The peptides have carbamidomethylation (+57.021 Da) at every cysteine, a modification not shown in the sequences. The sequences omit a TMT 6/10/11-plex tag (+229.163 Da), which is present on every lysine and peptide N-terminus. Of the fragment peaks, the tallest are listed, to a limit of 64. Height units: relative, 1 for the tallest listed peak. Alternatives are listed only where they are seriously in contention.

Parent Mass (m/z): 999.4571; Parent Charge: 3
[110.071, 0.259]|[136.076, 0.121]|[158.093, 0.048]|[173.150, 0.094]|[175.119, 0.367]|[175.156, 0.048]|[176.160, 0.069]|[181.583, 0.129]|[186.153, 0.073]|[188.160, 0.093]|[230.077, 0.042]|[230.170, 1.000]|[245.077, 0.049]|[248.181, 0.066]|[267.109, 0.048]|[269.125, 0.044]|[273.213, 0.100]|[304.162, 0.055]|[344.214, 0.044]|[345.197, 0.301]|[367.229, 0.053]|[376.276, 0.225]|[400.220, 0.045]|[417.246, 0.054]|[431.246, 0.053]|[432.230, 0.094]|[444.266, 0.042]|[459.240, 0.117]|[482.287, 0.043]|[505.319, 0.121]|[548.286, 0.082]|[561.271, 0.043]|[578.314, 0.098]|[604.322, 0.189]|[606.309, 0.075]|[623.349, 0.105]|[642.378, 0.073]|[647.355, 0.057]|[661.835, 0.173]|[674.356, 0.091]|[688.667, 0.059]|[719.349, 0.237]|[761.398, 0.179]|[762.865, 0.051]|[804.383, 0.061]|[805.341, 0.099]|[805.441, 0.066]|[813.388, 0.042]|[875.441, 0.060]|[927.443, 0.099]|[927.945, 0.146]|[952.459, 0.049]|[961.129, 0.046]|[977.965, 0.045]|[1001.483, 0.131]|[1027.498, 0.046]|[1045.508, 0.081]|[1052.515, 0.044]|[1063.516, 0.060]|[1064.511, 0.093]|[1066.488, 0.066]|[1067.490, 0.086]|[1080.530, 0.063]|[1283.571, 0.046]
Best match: DNFKEDDDSTLDTS[Phospho]NNVMLER
Estimated confidence: likely
Competing matches: DNFKEDDDSTLDT[Phospho]SNNVMLER, unlikely; DNFKEDDDST[Phospho]LDTSNNVMLER, unlikely
Taxon: Plasmodium falciparum
Observed mass: 2995.349 Da
Ion assignments, taking the likeliest candidate:
  158.093 y1-NH3
  175.119 y1
  230.170 whole tag
  304.162 y2
  345.197 b1
  400.220 y3-NH3
  417.246 y3
  431.246 a2
  459.240 b2
  482.287 b4++
  548.286 y4
  578.314 a3
  604.322 b6++
  606.309 b3
  647.355 y5
  661.835 b7++
  719.349 b8++
  761.398 y6
  762.865 b9++
  804.383 b10-H2O++
  813.388 b10++
  875.441 y7
  927.443 b12++
  927.945 b12++ iso1
  977.965 b13++
  1045.508 y9-H3PO4

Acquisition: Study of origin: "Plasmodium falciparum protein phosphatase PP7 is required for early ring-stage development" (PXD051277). Sample: Plasmodium falciparum 3D7. Recorded for this sample: strain: 3D7 DiCre PP7-HA:loxP; material: schizonts (saponin-lysed parasite pellet); medium: RPMI 1640 with Albumax II in human erythrocytes; extract: SMOAC phosphopeptide enrichment, basic reversed-phase fractionation; tmt channels: vehicle (DMSO) vs rapamycin-induced PP7 disruption, 5 each; fraction: fraction 4. Digestion protease: trypsin. Instrument: Orbitrap Eclipse (fragmentation by HCD).